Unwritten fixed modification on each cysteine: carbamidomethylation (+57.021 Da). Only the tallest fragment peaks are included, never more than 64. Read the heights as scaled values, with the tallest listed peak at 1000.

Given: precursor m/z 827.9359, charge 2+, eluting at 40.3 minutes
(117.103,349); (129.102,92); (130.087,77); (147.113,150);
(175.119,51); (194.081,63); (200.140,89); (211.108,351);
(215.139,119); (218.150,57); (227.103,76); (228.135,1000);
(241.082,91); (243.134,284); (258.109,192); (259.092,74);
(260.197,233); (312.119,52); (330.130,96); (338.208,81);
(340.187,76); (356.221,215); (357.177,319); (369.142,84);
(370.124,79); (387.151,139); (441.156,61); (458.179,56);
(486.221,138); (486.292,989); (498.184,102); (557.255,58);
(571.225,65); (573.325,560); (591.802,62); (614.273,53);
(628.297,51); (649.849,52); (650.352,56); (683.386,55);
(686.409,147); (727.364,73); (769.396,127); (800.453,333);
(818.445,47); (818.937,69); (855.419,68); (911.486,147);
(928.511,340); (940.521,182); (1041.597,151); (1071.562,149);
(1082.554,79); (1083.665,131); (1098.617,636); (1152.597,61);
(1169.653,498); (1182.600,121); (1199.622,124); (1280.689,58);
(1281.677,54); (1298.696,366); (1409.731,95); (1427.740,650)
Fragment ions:
147.113  y1
260.197  y2
486.292  y4
573.325  y5
686.409  y6
800.453  y7
928.511  y8
1041.597  y9
1098.617  y10
1169.653  y11
1298.696  y12
649.849  y12^2
1427.740  y13
228.135  b2
357.177  b3
486.221  b4
557.255  b5
614.273  b6
727.364  b7
855.419  b8
1082.554  b10
129.102  y1-18
130.087  y1-17
911.486  y8-17
1280.689  y12-18
1281.677  y12-17
1409.731  y13-18
769.396  y14-18^2
211.108  b2-17
200.140  a2
818.937  precursor-18^2
227.103  int(PE)
241.082  int(EE-18)
258.109  int(QE)
259.092  int(EE)
312.119  int(EEA-18)
330.130  int(EEA)
340.187  int(PEL)
369.142  int(QEE-18)
387.151  int(QEE)
650.352  y12^2 13C
Top candidate: VQEEAGLQNLSPELK
Estimated probability: 0.99
Modified residues: none
Chemical formula: C71H119N19O26
Precursor error: -0.1 ppm
Explained intensity: 78%
Cleavages seen: 12 of 14
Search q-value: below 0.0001
Protein's organism: Photorhabdus laumondii
Observed mass: 1653.857 Da
Looks chimeric with: ELLVQMGSLHTQVAK/2 at m/z 827.45, with y2 218.150, b2 243.134, b3 356.221, y6 683.386, y9 940.521, y10 1071.562, y11 1199.622

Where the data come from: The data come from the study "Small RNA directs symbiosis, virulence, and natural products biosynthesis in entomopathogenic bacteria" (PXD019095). Source species: Photorhabdus laumondii. Digestion of the proteins employed trypsin. The measurements were made on Q Exactive.